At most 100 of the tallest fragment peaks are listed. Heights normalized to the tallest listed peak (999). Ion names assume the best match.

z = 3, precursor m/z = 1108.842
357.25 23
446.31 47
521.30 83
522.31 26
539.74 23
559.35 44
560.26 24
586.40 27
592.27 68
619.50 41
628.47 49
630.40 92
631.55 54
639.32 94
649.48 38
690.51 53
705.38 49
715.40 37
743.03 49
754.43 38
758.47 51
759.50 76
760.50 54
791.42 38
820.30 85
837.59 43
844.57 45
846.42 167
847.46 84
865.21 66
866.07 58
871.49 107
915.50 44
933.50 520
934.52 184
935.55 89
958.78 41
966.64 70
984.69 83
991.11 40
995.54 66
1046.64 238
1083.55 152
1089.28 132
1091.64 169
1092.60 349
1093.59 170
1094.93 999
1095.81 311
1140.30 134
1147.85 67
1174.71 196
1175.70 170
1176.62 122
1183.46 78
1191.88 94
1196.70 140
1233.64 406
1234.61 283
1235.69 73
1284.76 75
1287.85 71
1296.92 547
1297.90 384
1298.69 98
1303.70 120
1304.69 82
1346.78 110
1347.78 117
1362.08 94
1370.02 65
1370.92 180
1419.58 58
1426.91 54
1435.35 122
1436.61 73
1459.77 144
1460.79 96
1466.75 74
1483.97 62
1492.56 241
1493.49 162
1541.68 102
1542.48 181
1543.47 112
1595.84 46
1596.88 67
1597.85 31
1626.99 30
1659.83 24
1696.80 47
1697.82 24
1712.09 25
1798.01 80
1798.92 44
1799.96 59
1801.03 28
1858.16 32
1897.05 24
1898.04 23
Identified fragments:
446.31	y4
559.35	y5
586.40	b5
630.40	y6
649.48	b11 2+
759.50	y7
846.42	y8
847.46	y8 13C
933.50	y9
934.52	y9 13C
1046.64	y10
1140.30	b19 2+
1174.71	y11
1175.70	y11 13C
1191.88	y21 2+
1196.70	b20 2+
1296.92	y23 2+
1303.70	y12
1304.69	y12 13C
1466.75	y13
1492.56	y26 2+
1541.68	y27 2+
1595.84	y14
1798.01	y16
1798.92	y16 13C
1897.05	y17
1898.04	y17 13C
Interpretation: [Carbamyl]-AKVDEFPLC[Carbamidomethyl]GHMVSDEYEQLSSEALEAAR (low, 60%) or AK[Carbamyl]VDEFPLC[Carbamidomethyl]GHMVSDEYEQLSSEALEAAR (very low, 25%)
Localization is not certain.
Measured neutral mass: 3323.504 Da

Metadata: The study's record names Homo sapiens and Mus musculus. Sample conditions: method: CID, ion trap MS/MS peak list (MaxQuant). The digestion used trypsin. The fragment scans are low resolution (about ±0.5 m/z).